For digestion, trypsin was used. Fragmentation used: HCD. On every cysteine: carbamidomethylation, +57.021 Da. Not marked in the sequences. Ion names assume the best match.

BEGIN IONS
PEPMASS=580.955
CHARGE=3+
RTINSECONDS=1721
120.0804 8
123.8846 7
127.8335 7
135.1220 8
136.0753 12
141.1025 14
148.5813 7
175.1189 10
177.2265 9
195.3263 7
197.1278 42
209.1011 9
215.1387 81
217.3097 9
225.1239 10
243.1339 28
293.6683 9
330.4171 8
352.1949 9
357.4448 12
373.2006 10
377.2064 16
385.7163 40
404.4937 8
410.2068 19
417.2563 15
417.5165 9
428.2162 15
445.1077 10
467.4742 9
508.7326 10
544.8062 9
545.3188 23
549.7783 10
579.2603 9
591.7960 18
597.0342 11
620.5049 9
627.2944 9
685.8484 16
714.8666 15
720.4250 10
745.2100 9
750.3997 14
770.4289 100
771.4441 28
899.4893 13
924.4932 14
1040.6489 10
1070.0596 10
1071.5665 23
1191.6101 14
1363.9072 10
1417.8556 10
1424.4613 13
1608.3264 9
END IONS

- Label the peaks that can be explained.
  y1 175.1189
y2 417.2563
y3 545.3188
y5 770.4289
y5^2 385.7163
y6 899.4893
y11^2 685.8484
b2 243.1339
b5 428.2162
y5-NH3^2 377.2064
b2-H2O 225.1239
b5-H2O 410.2068
a2 215.1387
y5 isotope 771.4441

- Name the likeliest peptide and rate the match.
  ELAGGLEDGEPQQK(gg)R
Estimated confidence: 0.99

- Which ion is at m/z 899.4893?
  What appears at m/z 899.4893 is y6, namely the last 6 residues (EPQQKR), charge 1+.

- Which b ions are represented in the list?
  b2 and b5.

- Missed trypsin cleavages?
  No site was missed.

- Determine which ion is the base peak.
  m/z 770.4289 is assigned as y5, that is, the last 5 residues (PQQKR), charge 1+.